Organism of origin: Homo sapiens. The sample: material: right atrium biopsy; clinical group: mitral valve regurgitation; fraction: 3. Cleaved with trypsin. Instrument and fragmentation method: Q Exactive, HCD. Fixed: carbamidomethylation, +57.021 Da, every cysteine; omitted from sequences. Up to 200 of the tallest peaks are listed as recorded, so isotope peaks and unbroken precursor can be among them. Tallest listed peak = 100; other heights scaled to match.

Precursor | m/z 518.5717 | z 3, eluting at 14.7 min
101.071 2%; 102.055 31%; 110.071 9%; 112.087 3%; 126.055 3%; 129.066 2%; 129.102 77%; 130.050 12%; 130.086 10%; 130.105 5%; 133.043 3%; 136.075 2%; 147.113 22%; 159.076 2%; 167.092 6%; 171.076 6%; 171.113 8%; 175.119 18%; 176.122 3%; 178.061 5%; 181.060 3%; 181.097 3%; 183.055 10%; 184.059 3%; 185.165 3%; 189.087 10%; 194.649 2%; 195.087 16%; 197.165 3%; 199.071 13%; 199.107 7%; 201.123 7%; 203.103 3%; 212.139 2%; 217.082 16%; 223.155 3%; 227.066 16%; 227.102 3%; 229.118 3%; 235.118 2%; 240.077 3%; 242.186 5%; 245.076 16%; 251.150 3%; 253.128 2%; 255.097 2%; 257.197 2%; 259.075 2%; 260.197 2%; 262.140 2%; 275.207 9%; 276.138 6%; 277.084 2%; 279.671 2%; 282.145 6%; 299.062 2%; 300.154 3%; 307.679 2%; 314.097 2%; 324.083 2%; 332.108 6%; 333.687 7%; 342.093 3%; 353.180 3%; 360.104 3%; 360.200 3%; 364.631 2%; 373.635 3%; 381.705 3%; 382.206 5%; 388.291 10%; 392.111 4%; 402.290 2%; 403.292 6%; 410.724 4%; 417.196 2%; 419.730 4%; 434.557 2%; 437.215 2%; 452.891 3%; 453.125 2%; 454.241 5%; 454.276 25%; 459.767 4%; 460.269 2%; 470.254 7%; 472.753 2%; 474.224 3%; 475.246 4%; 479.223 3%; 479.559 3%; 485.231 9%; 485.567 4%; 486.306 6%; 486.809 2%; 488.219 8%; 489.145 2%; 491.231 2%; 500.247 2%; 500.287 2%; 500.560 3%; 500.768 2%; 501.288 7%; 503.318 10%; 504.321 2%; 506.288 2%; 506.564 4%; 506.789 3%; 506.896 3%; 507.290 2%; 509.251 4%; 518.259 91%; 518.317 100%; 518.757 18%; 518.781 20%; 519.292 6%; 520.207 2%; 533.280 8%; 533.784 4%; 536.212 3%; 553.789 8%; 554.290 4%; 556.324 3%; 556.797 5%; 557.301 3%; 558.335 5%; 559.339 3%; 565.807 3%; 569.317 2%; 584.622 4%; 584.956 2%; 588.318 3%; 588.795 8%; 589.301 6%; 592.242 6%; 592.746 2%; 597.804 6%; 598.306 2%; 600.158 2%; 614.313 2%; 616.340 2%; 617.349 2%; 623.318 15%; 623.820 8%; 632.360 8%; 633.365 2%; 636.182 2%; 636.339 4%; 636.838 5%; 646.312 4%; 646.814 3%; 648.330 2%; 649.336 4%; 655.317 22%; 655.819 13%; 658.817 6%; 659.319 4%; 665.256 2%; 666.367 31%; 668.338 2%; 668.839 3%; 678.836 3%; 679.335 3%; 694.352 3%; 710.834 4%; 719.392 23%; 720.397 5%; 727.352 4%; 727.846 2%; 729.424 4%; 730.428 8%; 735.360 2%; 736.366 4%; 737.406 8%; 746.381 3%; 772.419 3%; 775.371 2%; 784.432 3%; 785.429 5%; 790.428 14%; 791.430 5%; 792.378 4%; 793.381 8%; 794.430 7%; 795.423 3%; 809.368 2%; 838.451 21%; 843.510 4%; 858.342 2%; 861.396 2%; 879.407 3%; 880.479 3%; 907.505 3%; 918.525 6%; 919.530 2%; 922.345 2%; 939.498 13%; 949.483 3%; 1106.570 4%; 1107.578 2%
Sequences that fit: {"S[+27.9949]EDEM[+15.9949]KASEDLKK": 0.45, "[+27.9949]-SEDEM[+15.9949]KASEDLKK": 0.40}
Protein: Myoglobin (MB, P02144)
Species: Homo sapiens
Measured neutral mass: 1552.693 Da
Peak identities, assuming the first: 102.055: immonium E, 129.102: y1-H2O, 130.086: y1-NH3, 130.105: y1-H2O isotope, 147.113: y1, 194.649: y3²⁺, 217.082: a2, 227.066: b2-H2O, 245.076: b2, 257.197: y2-H2O, 275.207: y2, 307.679: y5-H2O²⁺, 332.108: a3, 342.093: b3-H2O, 360.104: b3, 360.200: y6²⁺, 373.635: b6-H2O²⁺, 388.291: y3, 392.111: int DEM[+15.9949], 437.215: y11³⁺, 459.767: y8²⁺, 460.269: y8²⁺ isotope, 489.145: b4, 503.318: y4, 504.321: y4 isotope, 520.207: int DEM[+15.9949]K, 533.280: y9²⁺, 533.784: y9²⁺ isotope, 565.807: y10-CH4SO²⁺, 588.795: y10-H2O²⁺, 589.301: y10-H2O²⁺ isotope, 597.804: y10²⁺, 598.306: y10²⁺ isotope, 623.318: y11-CH4SO²⁺, 623.820: y11-CH4SO²⁺ isotope, 632.360: y5, 633.365: y5 isotope, 636.182: b5, 646.312: y11-H2O²⁺, 646.814: y11-H2O²⁺ isotope, 655.317: y11²⁺, 655.819: y11²⁺ isotope, 710.834: y12-H2O²⁺, 719.392: y6, 720.397: y6 isotope, 772.419: y7-H2O, 790.428: y7, 791.430: y7 isotope, 858.342: b8-CH4SO, 918.525: y8, 919.530: y8 isotope, 922.345: b8